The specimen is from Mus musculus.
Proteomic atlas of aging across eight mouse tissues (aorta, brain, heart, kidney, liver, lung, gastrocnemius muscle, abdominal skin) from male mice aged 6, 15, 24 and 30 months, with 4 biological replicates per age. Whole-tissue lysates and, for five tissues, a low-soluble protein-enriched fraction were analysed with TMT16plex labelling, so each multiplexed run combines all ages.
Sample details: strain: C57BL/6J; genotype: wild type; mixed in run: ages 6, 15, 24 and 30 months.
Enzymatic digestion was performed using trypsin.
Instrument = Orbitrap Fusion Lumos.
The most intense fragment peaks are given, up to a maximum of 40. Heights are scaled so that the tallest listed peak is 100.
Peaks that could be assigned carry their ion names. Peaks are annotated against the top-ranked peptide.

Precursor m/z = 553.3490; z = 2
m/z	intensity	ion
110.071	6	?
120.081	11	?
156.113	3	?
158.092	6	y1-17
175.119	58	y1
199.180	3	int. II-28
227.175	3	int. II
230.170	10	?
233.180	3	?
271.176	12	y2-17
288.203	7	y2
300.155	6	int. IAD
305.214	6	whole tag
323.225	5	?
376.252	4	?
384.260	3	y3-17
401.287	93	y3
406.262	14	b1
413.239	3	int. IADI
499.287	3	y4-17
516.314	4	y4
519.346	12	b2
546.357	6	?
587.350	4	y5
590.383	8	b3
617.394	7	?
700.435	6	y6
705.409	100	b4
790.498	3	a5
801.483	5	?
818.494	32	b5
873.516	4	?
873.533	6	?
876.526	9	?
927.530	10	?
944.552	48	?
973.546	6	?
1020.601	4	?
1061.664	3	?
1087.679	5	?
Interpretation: (+304.21)-TIADIIR, fairly confident or (+304.21)-TLADLIR, doubtful
I/L variants: identical fragment masses.
Mods: a TMTpro tag on the N-terminus
Monoisotopic mass: 1104.6827 Da
Residues whose order the peaks leave open: none